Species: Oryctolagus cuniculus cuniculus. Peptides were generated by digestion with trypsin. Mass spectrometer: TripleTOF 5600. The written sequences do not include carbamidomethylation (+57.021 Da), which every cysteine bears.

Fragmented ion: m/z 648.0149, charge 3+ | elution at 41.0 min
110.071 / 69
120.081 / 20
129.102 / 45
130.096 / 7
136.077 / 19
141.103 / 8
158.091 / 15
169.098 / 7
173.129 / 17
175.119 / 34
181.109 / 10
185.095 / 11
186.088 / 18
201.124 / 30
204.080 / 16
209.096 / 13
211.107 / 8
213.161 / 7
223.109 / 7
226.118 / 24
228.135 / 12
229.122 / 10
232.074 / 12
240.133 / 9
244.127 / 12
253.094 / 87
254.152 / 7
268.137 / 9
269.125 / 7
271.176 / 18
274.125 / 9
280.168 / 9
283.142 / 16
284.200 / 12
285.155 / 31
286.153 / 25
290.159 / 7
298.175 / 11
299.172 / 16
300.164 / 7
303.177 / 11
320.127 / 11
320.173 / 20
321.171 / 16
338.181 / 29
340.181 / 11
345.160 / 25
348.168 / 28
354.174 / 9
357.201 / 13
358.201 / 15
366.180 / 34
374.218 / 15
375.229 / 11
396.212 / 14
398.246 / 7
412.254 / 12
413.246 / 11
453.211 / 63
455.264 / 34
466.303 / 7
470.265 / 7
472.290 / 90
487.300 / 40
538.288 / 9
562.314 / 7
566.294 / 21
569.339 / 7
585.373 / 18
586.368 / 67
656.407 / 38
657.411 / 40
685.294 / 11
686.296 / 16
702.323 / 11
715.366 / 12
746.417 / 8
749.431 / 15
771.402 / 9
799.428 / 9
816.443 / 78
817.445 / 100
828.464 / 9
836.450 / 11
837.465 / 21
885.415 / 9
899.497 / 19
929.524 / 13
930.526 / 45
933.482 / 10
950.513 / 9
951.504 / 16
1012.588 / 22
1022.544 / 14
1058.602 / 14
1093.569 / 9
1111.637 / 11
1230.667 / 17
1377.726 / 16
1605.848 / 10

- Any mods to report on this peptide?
  No, none to report.

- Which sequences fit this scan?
    SLHDIFGDKICALPSLR (secure)

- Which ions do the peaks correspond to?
  y4 = 472.290 | y7 = 816.443 | Imm-H = 110.071 | b4 = 453.211 | y6 = 656.407 | y4-NH3 = 455.264 | LHD internal = 366.180 | y1 = 175.119 | b2 = 201.124 | b3 = 338.181 | ICA internal = 345.160 | b5 = 566.294 | b3-H2O = 320.173 | Imm-F = 120.081 | y2-NH3 = 271.176 | y5 = 585.373 | a2 = 173.129 | y1-NH3 = 158.091 | y8 = 929.524 | y4-NH3 2+ = 228.135 | LPS internal = 298.175 | FGD internal = 320.127 | y3 = 375.229 | LPS-H2O internal = 280.168 | b8 = 885.415 | y7-NH3 = 799.428
Apparently also in the isolation window: VQGLLIEPAANSYVLAQR [z=3] - b3 = 285.155 | y2 = 303.177 | y3 = 374.218 | y4 = 487.300 | y5 = 586.368 | y6 = 749.431 | y8 = 950.513